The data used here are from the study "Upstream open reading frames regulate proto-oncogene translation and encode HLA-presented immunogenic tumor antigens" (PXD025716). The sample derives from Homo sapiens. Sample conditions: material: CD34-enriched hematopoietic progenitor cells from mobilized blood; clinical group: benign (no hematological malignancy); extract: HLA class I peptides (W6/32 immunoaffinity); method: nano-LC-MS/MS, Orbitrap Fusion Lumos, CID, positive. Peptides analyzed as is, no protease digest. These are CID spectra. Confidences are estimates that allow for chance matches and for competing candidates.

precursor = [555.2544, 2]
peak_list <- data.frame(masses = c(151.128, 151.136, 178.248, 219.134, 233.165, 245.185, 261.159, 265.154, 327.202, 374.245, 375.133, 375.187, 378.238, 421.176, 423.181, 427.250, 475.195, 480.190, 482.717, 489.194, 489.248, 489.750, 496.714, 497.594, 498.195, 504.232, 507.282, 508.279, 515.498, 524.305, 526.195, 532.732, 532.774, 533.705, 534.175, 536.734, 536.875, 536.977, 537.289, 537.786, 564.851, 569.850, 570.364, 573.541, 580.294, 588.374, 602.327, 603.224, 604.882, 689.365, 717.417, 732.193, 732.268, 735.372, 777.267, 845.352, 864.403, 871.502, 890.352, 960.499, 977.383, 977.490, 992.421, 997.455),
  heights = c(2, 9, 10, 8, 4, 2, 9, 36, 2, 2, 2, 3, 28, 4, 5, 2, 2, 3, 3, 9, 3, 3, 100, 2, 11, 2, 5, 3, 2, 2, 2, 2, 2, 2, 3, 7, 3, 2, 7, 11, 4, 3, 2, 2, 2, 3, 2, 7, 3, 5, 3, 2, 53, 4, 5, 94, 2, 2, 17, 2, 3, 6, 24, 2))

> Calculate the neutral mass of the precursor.
1108.494 Da, where the mass equals 2 times (m/z − 1.00728).

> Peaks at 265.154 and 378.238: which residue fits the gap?
That is a gap of 113.084, so it matches leucine or isoleucine (L/I) (residue mass 113.084).

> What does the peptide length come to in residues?
9 residues in total.

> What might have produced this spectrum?
MQDPMEIFV
How sure: high, 99%

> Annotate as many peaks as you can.
233.165 -> internal IF-CO, 261.159 -> internal IF, 265.154 -> y2+, 375.133 -> b3+, 378.238 -> y3+, 507.282 -> y4+, 603.224 -> b5+, 732.268 -> b6+, 735.372 -> y6+, 845.352 -> b7+, 992.421 -> b8+

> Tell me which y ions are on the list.
y2, y3, y4 and y6.